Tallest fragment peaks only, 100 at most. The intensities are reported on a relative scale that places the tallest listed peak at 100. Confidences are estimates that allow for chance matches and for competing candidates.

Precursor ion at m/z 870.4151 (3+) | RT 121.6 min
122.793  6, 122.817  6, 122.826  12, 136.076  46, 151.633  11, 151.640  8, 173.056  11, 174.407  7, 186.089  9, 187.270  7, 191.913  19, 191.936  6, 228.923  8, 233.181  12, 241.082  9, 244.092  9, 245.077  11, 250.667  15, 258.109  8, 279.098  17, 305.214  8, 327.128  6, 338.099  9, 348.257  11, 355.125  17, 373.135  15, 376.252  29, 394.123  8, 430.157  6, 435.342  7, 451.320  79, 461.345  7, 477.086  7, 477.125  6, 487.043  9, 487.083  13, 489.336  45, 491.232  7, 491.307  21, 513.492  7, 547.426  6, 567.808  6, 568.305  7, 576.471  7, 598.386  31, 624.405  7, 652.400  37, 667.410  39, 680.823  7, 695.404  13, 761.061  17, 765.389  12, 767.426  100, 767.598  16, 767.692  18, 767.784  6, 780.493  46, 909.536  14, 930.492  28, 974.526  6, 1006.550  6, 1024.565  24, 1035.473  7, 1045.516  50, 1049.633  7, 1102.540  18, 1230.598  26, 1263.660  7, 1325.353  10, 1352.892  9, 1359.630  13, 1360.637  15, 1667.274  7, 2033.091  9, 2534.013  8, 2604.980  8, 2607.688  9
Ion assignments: 451.320 -> y1 +K(tmtpro) | 598.386 -> y2 +F | 765.389 -> y3 +S(ph) | 376.252 -> b1 +(tmtpro)-A | 489.336 -> b2 +L | 652.400 -> b3 +Y | 767.426 -> b4 +D | 930.492 -> b5 +Y | 1045.516 -> b6 +D | 1102.540 -> b7 +G | 1230.598 -> b8 +Q | 1359.630 -> b9 +E | 667.410 -> y3-H3PO4 | 780.493 -> y4-H3PO4 | 909.536 -> y5-H3PO4 | 1024.565 -> y6-H3PO4 | 348.257 -> a1 | 461.345 -> a2 | 624.405 -> a3 | 173.056 -> internal DG | 186.089 -> internal GQ | 244.092 -> internal QD | 245.077 -> internal DE | 258.109 -> internal QE | 279.098 -> internal YD | 355.125 -> internal EQD-H2O | 373.135 -> internal EQD | 394.123 -> internal DYD | 430.157 -> internal DGQE | 136.076 -> immonium Y | 305.214 -> tag ion | 1360.637 -> b9 M+1
Best candidate: (tmtpro)-ALYDYDGQEQDELS(ph)FK(tmtpro), 99%
Modified residues: a TMTpro tag on the N-terminus, phosphorylation on S14 and a TMTpro tag on K16; Formula: C101[13C]14H172N21[15N]4O41P; Mass error: +0.1 ppm; Cleavages seen: 12 of 15; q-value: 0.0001; Neutral mass: 2608.223 Da; Stretches of unproven order: Q10-L13

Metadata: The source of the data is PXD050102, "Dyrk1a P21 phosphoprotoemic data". Sample origin: Mus musculus. Experimental condition: material: whole brain; time: postnatal day 21; extract: phosphopeptide immunoaffinity enrichment. Enzymatic digestion was performed using trypsin. Fragment spectra were generated by HCD and measured on Orbitrap Fusion.